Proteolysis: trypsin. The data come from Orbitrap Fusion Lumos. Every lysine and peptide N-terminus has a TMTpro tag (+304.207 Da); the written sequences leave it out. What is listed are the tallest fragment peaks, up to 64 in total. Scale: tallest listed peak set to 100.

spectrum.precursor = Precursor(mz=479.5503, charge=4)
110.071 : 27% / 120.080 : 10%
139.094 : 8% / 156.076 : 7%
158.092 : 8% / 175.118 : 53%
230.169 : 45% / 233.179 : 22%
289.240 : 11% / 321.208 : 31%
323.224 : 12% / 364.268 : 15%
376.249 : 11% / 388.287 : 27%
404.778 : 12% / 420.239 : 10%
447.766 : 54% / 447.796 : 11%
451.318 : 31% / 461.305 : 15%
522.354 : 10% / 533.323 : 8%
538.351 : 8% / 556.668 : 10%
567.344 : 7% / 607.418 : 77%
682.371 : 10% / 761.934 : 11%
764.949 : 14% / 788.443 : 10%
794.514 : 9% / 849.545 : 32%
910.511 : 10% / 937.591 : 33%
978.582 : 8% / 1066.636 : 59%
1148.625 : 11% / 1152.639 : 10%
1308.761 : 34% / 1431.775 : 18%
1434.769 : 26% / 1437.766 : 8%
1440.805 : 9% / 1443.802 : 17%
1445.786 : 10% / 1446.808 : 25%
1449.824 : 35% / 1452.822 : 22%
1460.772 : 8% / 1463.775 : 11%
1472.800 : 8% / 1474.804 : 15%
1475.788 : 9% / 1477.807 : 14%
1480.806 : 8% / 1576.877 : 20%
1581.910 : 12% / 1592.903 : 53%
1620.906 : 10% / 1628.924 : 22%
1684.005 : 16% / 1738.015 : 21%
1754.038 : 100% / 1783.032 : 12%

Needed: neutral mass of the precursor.
1914.172 Da, obtained as 4 × (m/z − 1.00728).

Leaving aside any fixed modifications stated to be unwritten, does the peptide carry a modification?
None.

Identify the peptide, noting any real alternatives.
AKEEELRK
Certainty: very strong, 98%

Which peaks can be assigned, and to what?
607.418 is y2+; 1066.636 is b4+; 1308.761 is b6+; 937.591 is b3+; 849.545 is y4+; 451.318 is y1+; 404.778 is b2++; 376.249 is b1+; 978.582 is y5+

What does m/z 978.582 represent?
The signal at m/z 978.582 corresponds to y5+, namely the last 5 residues (EELRK), charge 1+.

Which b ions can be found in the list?
b1, b2, b3, b4 and b6.

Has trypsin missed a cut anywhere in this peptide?
After K2 and R7; 2 in total.